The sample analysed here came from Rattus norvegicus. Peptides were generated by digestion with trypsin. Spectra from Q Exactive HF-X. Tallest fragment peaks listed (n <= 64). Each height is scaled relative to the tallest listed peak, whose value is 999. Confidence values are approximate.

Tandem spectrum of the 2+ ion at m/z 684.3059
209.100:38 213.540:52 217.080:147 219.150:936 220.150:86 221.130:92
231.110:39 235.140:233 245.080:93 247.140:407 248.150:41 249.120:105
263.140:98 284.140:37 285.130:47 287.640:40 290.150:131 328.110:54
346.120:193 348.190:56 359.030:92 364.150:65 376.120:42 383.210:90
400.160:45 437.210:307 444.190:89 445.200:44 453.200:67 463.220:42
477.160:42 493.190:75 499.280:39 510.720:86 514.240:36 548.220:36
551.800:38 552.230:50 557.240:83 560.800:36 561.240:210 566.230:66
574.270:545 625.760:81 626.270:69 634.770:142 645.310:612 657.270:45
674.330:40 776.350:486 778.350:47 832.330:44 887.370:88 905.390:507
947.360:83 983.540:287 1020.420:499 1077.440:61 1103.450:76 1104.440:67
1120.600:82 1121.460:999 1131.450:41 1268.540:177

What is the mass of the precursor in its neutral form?
Computed: 1366.597 Da. Method: (m/z − 1.00728) × 2.

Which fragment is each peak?
y2 at 290.150; y3 at 437.210; y4 at 574.270; y5 at 645.310; y6 at 776.350; y7 at 905.390; y7^2 at 453.200; y8 at 1020.420; y8^2 at 510.720; y9 at 1121.460; y9^2 at 561.240; y10 at 1268.540; y10^2 at 634.770; b2 at 247.140; b3 at 348.190; b4 at 463.220; y4-17 at 557.240; y7-18 at 887.370; y7-18^2 at 444.190; y9-18 at 1103.450; y9-17 at 1104.440; y9-18^2 at 552.230; y10-18^2 at 625.760; y10-17^2 at 626.270; b4-18 at 445.200; a2 at 219.150; internal TD at 217.080; internal FTD at 364.150; internal DEM at 376.120; internal HFD at 400.160; internal FTDE at 493.190

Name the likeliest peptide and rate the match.
VFTDEMAHFDR
Confidence: 99%

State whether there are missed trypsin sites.
No.

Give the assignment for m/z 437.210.
The peak at m/z 437.210 comes from y3, that is, the last 3 residues (FDR), charge 1+.

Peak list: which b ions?
b2, b3 and b4.